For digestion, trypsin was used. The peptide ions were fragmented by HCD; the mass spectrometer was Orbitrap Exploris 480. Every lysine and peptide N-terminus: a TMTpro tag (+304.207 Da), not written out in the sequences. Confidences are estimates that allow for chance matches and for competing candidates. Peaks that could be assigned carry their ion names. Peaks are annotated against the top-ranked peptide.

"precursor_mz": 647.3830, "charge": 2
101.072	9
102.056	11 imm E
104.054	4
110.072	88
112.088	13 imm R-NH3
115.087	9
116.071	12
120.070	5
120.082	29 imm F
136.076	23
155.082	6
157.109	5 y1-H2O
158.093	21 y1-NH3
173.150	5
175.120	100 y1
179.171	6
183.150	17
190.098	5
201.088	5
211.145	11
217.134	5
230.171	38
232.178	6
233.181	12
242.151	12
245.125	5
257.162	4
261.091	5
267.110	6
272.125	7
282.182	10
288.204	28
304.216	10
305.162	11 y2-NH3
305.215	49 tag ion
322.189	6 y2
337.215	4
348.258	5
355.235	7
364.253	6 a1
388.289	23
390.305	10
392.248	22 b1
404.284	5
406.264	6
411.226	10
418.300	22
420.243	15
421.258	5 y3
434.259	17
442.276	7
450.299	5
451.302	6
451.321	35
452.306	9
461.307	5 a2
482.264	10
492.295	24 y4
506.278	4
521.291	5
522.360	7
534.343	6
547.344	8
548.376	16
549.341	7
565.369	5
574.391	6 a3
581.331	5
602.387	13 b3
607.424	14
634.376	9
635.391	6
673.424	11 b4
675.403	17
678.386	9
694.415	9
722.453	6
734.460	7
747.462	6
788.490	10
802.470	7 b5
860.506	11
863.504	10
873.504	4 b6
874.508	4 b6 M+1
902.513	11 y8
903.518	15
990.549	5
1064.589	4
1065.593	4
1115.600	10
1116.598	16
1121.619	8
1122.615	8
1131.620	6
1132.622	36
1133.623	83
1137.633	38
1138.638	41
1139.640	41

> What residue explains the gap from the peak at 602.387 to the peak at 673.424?
A gap of 71.037 fits alanine (A), residue mass 71.037.

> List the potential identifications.
SPIAEAVFR (99%)

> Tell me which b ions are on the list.
b1, b3, b4, b5 and b6.